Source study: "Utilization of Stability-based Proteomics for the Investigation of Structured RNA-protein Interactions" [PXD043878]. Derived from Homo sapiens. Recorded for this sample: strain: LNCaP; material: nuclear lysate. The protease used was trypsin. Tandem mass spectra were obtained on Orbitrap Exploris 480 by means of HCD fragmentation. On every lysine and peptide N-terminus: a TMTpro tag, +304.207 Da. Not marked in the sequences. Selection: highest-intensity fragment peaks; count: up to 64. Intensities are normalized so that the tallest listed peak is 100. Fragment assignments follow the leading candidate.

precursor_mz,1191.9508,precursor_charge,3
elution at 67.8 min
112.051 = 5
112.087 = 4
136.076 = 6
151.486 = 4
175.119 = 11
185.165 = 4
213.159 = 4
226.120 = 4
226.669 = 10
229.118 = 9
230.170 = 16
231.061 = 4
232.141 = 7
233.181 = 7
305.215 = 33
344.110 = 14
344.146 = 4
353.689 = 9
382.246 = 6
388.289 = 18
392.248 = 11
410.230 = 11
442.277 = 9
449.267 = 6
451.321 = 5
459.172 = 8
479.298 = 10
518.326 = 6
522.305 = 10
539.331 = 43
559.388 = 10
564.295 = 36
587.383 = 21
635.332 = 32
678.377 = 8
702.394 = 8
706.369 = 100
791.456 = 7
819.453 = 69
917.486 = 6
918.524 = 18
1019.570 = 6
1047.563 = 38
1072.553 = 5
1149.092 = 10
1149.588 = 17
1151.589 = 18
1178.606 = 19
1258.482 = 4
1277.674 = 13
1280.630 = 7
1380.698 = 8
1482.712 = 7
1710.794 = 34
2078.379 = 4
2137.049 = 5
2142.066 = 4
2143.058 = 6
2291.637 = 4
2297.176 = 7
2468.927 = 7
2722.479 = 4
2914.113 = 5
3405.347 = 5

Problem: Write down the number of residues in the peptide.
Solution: Residues: 28.

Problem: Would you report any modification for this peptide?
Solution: No reportable modification.

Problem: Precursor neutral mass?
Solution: 3572.831 Da. Working: subtract the proton mass 1.00728 from the m/z, then multiply by 3.

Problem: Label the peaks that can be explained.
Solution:
175.119 → y1
232.141 → y2
442.277 → y4
539.331 → y5
702.394 → y6
917.486 → y8
1151.589 → y10
1280.630 → y11
1482.712 → y13
1710.794 → y15
2297.176 → y18
1149.092 → y18²⁺
392.248 → b1
449.267 → b2
564.295 → b3
635.332 → b4
706.369 → b5
819.453 → b6
918.524 → b7
1047.563 → b8
1178.606 → b9
1277.674 → b10
522.305 → y5-NH3
678.377 → a5
791.456 → a6
1019.570 → a8
185.165 → int(IV-CO)
213.159 → int(IV)
229.118 → int(VE)
587.383 → int(PGK)
112.087 → imm. R-NH3
136.076 → imm. Y
305.215 → intact tag
1149.588 → y18²⁺+i

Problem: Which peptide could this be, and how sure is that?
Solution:
* SGDAAIVEMVPGKPMCVESFSQYPPLGR [0.99]

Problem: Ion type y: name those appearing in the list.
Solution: y1, y2, y4, y5, y6, y8, y10, y11, y13, y15 and y18.

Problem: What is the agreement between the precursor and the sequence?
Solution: A theoretical m/z of 1191.9515 puts the error at -0.6 ppm.